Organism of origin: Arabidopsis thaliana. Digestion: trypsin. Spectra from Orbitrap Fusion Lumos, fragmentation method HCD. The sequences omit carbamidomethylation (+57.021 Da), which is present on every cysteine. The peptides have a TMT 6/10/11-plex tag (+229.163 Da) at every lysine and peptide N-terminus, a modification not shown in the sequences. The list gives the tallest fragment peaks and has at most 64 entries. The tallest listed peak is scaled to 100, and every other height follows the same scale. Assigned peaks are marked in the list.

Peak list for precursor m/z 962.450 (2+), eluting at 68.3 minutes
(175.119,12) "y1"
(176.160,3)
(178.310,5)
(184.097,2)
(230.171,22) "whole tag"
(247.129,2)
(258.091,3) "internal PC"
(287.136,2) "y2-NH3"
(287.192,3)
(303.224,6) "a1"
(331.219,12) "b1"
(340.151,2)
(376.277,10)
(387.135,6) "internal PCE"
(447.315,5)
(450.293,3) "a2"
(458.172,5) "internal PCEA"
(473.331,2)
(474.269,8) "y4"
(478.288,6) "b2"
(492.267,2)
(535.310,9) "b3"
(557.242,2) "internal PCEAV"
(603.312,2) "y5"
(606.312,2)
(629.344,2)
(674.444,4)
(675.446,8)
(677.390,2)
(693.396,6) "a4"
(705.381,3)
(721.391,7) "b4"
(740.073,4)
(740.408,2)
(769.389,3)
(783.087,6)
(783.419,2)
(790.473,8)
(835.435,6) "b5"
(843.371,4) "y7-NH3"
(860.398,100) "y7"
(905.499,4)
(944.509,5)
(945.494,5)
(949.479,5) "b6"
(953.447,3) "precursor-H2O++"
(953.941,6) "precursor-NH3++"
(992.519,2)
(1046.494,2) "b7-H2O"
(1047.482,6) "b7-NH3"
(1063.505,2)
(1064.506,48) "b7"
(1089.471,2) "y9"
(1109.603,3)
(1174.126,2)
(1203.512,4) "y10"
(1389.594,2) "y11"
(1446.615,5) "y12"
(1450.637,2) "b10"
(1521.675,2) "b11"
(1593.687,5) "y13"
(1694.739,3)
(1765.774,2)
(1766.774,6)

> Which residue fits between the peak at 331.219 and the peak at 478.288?
It works out to 147.069, which fits phenylalanine (F) (residue mass 147.068).

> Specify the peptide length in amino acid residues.
Number of residues: 14.

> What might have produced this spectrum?
TFGWNNDPCEAVER, probability 99%

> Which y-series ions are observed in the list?
y1, y4, y5, y7, y9, y10, y11, y12 and y13.

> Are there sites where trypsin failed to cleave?
No missed sites.

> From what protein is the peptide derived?
Sphingoid long-chain bases kinase 2, mitochondrial (LCKB2, O82359), residues 164 to 177; number of other genes with the same peptide: 1.

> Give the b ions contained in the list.
b1, b2, b3, b4, b5, b6, b7, b10 and b11.